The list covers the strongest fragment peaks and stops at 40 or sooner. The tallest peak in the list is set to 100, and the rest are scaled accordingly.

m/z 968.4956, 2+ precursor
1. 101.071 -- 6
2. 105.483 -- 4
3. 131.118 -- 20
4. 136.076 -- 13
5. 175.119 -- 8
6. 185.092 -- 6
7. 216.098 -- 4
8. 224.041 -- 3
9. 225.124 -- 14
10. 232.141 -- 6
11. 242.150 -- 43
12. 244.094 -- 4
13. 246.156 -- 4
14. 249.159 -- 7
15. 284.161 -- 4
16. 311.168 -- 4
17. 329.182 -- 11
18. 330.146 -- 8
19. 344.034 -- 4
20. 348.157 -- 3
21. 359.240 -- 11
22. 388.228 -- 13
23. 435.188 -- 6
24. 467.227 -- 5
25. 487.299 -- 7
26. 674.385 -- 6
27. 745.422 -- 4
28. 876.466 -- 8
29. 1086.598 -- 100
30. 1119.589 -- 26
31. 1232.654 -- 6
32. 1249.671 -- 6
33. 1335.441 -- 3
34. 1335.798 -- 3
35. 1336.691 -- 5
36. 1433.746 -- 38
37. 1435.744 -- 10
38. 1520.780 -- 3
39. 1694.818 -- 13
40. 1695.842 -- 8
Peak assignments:
| m/z | ion |
|---|---|
| 175.119 | y1 +R |
| 246.156 | y2 +A |
| 359.240 | y3 +I |
| 674.385 | y6 +SLD |
| 745.422 | y7 +A |
| 876.466 | y8 +M |
| 1086.598 | y10 +PI |
| 1249.671 | y11 +Y |
| 1336.691 | y12 +S |
| 1433.746 | y13 +P |
| 1520.780 | y14 +S |
| 242.150 | b2 +LQ |
| 329.182 | b3 +S |
| 225.124 | b2-NH3 |
| 311.168 | b3-H2O |
| 185.092 | int SP |
| 216.098 | int QS |
| 330.146 | int PSY-H2O |
| 348.157 | int PSY |
| 435.188 | int SPSY |
| 101.071 | imm(Q) |
| 136.076 | imm(Y) |
Candidates:
- LQSSSPSYPIMASLDIAR 99%
PTMs: none; Calculated monoisotopic mass: 1934.9772 Da; Mass error: -0.3 ppm; Matched intensity: 68%; Bond coverage: 13 of 17; From protein: Uncharacterized protein YaaO (yaaO, P37536); Protein positions: 253-270; Residues the ladder does not order: L1-Q2, P9-I10, S13-D15

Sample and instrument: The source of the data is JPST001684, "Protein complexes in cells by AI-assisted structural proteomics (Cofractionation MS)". Sample: Bacillus subtilis subsp. subtilis str. 168. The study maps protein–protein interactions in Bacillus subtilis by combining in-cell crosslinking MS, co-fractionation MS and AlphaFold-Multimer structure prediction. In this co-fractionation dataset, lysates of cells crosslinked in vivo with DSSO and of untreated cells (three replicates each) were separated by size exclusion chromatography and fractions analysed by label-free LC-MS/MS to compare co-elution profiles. Sample details: strain: 168. The digest was prepared with trypsin. Instrument: Q Exactive.